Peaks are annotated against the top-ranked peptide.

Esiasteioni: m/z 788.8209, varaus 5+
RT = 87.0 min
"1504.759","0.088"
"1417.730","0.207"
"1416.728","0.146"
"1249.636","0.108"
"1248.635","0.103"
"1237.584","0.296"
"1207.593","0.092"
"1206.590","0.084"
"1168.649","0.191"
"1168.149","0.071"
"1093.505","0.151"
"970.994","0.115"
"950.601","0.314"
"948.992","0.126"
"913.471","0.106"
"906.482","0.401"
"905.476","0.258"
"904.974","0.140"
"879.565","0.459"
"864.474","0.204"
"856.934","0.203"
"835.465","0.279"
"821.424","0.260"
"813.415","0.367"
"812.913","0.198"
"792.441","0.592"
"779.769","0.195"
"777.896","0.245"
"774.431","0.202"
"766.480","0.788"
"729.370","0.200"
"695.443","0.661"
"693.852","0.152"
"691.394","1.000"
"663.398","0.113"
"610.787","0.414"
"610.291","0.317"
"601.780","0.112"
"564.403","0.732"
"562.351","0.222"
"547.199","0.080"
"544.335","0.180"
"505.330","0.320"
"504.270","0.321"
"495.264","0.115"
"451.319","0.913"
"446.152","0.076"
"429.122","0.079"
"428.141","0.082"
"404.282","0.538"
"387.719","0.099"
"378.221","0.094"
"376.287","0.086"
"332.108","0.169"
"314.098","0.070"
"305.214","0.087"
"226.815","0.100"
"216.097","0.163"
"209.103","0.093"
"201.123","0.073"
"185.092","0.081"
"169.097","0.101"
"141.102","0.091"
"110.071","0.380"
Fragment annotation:
immonium H	110.071
int. PA-CO	141.102
int. PA	169.097
int. SP	185.092
int. LS	201.123
int. HA	209.103
int. TN	216.097
intact tag	305.214
int. TDD-H2O	314.098
int. TDD	332.108
a1	376.287
b1	404.282
int. NTDD	446.152
y1	451.319
b2	505.330
y7++	544.335
b3	562.351
y2	564.403
a4	663.398
b4	691.394
y3	695.443
y4	766.480
b5-H2O	774.431
b5	792.441
y5	879.565
b6	906.482
y6	950.601
y18++	1168.149
y18++ 13C	1168.649
b9	1237.584
Assignment: (tmtpro)-VTGETNTDDLSPAPDAWSRPDIPLHALAMLK(tmtpro) (secure)
Calculated mass: 3939.0697 Da
Backbone bonds with an ion: 15 of 30
Neutral mass: 3939.068 Da
Order taken from the database: T7-D9, L10-A13, P14-L24

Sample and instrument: Proteins were proteolysed with trypsin. Analysis was carried out on Orbitrap Fusion Lumos.